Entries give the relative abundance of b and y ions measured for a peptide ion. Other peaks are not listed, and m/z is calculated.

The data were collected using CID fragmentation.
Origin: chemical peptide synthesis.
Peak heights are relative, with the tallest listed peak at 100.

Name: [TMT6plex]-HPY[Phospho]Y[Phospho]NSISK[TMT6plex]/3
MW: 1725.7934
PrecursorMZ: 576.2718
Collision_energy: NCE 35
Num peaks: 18
288.700 2 y3++
354.159 3 b3++
367.229 17 b1
376.276 35 y1
463.308 100 y2
464.282 25 b2
475.674 8 b4++
510.752 4 y6++
532.696 34 b5++
632.754 7 b7++
663.424 8 y4
676.270 11 b8++
680.793 10 y8++
707.312 3 b3
777.467 8 y5
950.341 3 b4
1064.384 2 b5
1151.416 1 b6

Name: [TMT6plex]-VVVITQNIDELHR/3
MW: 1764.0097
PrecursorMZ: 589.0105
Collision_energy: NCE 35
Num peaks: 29
175.119 9 y1
213.135 1 y3++
277.656 4 y4++
312.178 14 y2
329.239 4 b1
335.169 5 y5++
391.711 6 y6++
425.262 12 y3
428.307 11 b2
448.733 11 y7++
512.762 8 y8++
527.375 53 b3
554.305 25 y4
563.286 25 y9++
619.828 3 y10++
640.460 88 b4
669.331 100 y5
718.896 4 y12++
741.507 26 b5
782.416 41 y6
795.956 74 b12++
869.566 10 b6
896.458 31 y7
983.609 14 b7
1024.517 6 y8
1096.693 2 b8
1125.565 3 y9
1211.720 2 b9
1453.846 2 b11

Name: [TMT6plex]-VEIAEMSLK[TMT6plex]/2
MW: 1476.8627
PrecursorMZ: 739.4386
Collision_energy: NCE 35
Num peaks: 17
329.239 31 b1
376.276 46 y1
458.281 100 b2
489.360 23 y2
571.365 50 b3
575.323 3 y8++
576.392 44 y3
642.402 44 b4
707.432 74 y4
771.445 67 b5
836.475 46 y5
902.485 37 b6
907.512 99 y6
989.518 29 b7
1020.596 60 y7
1102.602 9 b8
1149.639 66 y8

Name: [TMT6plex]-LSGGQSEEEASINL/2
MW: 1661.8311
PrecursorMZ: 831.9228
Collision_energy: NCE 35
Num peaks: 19
246.145 13 y2
343.254 20 b1
359.229 13 y3
430.286 7 b2
446.261 20 y4
487.308 7 b3
517.298 13 y5
544.329 7 b4
646.341 27 y6
672.388 33 b5
759.420 27 b6
775.383 53 y7
888.462 53 b7
1017.505 47 b8
1146.548 40 b9
1217.585 87 b10
1304.617 47 b11
1320.591 7 y13
1417.701 100 b12

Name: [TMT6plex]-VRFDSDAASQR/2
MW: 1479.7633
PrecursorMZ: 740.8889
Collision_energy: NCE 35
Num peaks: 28
303.178 2 y2
329.239 2 b1
367.675 2 y7++
390.210 2 y3
417.737 2 b5++
425.188 2 y8++
461.247 2 y4
475.251 6 b6++
485.340 5 b2
498.723 2 y9++
510.769 2 b7++
532.284 100 y5
546.288 2 b8++
576.773 3 y10++
589.804 4 b9++
632.408 4 b3
647.311 3 y6
653.833 8 b10++
734.343 21 y7
747.435 31 b4
834.467 2 b5
849.370 3 y8
949.494 84 b6
996.438 6 y9
1020.531 3 b7
1091.568 3 b8
1178.600 2 b9
1306.659 10 b10

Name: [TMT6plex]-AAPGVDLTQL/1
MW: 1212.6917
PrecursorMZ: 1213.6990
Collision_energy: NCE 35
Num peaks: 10
372.244 28 b2
469.297 3 b3
526.319 12 b4
625.387 20 b5
740.414 100 b6
842.462 48 y8
853.498 23 b7
913.499 16 y9
954.546 20 b8
1082.604 16 b9

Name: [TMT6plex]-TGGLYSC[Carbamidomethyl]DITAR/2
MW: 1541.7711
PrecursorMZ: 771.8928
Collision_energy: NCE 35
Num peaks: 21
246.156 1 y2
331.218 7 b1
347.204 3 y3
388.239 4 b2
445.261 10 b3
460.288 80 y4
558.345 22 b4
575.315 4 y5
721.408 23 b5
735.345 5 y6
808.440 10 b6
822.377 13 y7
968.471 7 b7
985.441 18 y8
1083.498 100 b8
1098.525 4 y9
1155.546 6 y10
1196.582 12 b9
1212.568 20 y11
1297.630 7 b10
1368.667 9 b11